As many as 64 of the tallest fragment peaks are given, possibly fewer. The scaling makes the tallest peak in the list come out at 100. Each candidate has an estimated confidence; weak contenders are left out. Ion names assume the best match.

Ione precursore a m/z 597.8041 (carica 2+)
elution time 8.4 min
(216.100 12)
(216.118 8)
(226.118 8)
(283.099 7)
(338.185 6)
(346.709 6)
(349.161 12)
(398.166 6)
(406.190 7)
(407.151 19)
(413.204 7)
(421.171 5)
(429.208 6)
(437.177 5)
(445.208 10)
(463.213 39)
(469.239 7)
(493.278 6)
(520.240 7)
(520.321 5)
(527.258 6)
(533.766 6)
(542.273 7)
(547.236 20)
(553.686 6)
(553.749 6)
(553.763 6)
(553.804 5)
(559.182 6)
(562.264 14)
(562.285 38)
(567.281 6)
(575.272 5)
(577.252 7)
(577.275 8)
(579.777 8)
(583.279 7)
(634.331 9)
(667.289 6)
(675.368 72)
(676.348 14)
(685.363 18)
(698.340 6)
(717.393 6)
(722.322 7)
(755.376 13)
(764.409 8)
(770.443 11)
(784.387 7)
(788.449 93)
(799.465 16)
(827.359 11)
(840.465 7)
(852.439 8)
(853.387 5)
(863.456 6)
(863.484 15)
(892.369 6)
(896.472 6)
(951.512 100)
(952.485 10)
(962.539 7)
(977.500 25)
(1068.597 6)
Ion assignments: 406.190 -> y4, 463.213 -> y5 +G, 562.285 -> y6 +V, 675.368 -> y7 +L, 338.185 -> y7^2, 788.449 -> y8 +I, 951.512 -> y9 +Y, 407.151 -> b3 +[+57.0215]-GEY, 520.240 -> b4 +I, 445.208 -> y5-H2O, 770.443 -> y8-H2O, 216.100 -> a2
Interpretation: [+57.0215]-GEYILVGGSDK [likely, 70%]
Observed mass: 1193.594 Da

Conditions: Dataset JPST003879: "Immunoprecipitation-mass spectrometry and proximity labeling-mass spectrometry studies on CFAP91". The sample was taken from Mus musculus. Anti-FLAG immunoprecipitation of testis lysates, or biotin proximity labelling (250 µM biotin, 16 h) of cauda epididymal sperm followed by streptavidin pull-down; nanoLC C18 reversed-phase coupled to a timsTOF Pro, Mascot/SwissProt search, Scaffold quantification. Sample details: method: nanoLC-MS/MS, timsTOF Pro. Proteolysis was carried out with trypsin.